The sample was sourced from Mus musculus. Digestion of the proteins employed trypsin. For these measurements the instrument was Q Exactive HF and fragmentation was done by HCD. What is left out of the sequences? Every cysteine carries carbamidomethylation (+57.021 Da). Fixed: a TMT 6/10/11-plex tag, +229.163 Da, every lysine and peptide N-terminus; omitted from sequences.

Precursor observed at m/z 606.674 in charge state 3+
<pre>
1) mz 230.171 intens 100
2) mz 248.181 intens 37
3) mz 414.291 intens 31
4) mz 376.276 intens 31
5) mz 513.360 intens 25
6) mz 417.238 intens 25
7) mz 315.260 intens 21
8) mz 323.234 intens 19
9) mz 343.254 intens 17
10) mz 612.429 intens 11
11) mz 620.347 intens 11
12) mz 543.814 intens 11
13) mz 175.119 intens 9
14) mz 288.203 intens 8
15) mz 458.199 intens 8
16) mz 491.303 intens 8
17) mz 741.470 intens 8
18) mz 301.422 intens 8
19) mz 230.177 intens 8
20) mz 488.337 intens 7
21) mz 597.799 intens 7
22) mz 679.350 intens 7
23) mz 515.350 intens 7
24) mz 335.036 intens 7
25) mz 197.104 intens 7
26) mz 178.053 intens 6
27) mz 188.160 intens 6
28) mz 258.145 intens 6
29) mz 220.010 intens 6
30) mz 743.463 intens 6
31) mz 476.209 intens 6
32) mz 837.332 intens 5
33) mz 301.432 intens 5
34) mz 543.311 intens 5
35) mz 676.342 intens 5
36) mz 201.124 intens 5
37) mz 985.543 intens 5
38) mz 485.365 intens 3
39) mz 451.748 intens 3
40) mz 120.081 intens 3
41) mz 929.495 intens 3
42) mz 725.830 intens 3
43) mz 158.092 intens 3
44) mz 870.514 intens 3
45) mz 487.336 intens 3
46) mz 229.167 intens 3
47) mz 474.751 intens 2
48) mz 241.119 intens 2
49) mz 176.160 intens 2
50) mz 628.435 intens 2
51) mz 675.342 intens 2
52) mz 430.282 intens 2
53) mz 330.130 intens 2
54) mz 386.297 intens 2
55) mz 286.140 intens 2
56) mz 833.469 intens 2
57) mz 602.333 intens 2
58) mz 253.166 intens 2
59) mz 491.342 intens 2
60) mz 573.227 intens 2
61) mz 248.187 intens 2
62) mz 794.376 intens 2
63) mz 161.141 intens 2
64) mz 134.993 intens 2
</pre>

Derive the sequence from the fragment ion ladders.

At charge 3+, a precursor m/z of 606.674 gives a neutral mass of 1817.000 Da.

y ions in order from the C-terminus, measured from water plus a proton (19.018):
y1 376.276: +357.258 = K(+229.16)
y2 491.303: +115.027 = D
y3 620.347: +129.044 = E
y5 833.469: +213.122 = maybe G + R, or N + V; order not shown
MH+ exceeds the last y ion by 984.54, corresponding to a gap, not read here

We read the b series from the N-terminus, starting from a proton (1.007):
b1 343.254: +342.247 = L/I with the terminal +229.16
b2 414.291: +71.037 = A
b3 513.360: +99.069 = V
b4 612.429: +99.069 = V
b5 741.470: +129.041 = E
b6 870.514: +129.044 = E
b7 985.543: +115.029 = D

Together the steps give LAVVEED[213.122 Da]EDK, with each open stretch written as its mass. L is written for L/I.

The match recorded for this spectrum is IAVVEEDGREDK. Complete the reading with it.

Gap 213.122 -> GR (213.123)
Calculated mass 1816.994 Da; observed 1817.000 Da.

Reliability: 0.99
Ions assigned: tag ion = 230.171; a1 = 315.260; b1 = 343.254; y1 = 376.276; a2 = 386.297; b2 = 414.291; y5++ = 417.238; internal EDGR = 458.199; y6++ = 474.751; a3 = 485.365; y2 = 491.303; b3 = 513.360; y3-H2O = 602.333; b4 = 612.429; y3 = 620.347; b5 = 741.470; y5 = 833.469; b6 = 870.514; b7 = 985.543